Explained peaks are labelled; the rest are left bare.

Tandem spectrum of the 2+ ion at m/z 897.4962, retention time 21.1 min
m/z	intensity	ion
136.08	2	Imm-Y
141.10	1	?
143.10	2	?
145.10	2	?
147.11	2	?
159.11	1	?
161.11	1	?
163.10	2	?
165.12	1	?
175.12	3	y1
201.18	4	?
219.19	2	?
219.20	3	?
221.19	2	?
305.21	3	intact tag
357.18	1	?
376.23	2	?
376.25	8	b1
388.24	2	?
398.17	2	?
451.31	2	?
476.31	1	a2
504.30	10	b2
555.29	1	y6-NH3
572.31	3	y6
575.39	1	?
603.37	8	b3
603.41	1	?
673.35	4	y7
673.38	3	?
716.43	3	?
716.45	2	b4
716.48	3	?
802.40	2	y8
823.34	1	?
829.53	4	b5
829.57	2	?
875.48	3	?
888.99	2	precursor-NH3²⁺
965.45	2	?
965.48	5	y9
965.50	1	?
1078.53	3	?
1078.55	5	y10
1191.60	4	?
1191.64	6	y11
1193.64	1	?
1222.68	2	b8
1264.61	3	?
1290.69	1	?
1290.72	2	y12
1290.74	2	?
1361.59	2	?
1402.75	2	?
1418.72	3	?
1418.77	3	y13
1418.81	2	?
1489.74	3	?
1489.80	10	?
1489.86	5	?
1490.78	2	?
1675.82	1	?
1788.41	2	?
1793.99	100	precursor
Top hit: (itraq8)-AQVLIYETPSAAAR [firm]
Chemical formula: C73[13C]7H132N21[15N]O24 | Calculated monoisotopic mass: 1792.9990 Da | Mass error: -11.8 ppm | Explained intensity: 64% | Backbone bonds with an ion: 9 of 13 | Neutral mass: 1792.978 Da

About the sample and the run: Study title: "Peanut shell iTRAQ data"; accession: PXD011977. The biological material was derived from Arachis hypogaea. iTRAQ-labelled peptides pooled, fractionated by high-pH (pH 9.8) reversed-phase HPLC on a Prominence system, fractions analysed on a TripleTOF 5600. Experimental condition: run type: fraction series; material: shell; extract: high-pH reversed-phase peptide fraction; itraq channels: mixed treatment conditions. The protease here was trypsin. Instrument of acquisition: TripleTOF 5600.